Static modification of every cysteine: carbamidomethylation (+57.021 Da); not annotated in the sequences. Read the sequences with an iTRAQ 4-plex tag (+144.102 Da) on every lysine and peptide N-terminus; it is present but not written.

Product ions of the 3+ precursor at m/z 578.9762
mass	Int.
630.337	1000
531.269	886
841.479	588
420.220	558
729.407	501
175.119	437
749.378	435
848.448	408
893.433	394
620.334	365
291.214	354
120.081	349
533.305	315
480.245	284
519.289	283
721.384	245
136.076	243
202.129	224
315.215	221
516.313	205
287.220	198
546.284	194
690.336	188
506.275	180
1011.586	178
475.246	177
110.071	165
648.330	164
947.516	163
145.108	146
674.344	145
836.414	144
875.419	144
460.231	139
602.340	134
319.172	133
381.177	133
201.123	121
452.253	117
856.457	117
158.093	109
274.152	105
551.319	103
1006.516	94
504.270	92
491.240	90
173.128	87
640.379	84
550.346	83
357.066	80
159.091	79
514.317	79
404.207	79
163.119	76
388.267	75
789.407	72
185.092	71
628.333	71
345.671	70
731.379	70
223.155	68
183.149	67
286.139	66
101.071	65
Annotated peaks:
145.108 cleaved tag
158.093 y1-NH3
159.091 Imm-W
173.128 internal TV-CO
175.119 y1
201.123 internal TV
274.152 b1
286.139 internal LGD
319.172 y3
420.220 y4
460.231 b2
519.289 y5
531.269 b3
602.340 a4
620.334 y6
630.337 b4
721.384 y7
729.407 b5
836.414 y8
875.419 y9-H2O
893.433 y9
1006.516 y10
Candidates:
* EWAVVLGDTTVTSGR [99%]
Mass error: -0.1 ppm
Intensity explained: 46%
Backbone bonds with an ion: 13 of 14
Taxon: Mus musculus
Observed mass: 1733.907 Da
Residues whose order the peaks leave open: S13-G14

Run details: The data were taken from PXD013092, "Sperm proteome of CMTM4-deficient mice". In terms of species, the sample is from Mus musculus. Sample conditions: material: sperm; itraq mix: Cmtm4 knockout and wild type. enzyme=trypsin. Spectra were acquired on Q Exactive.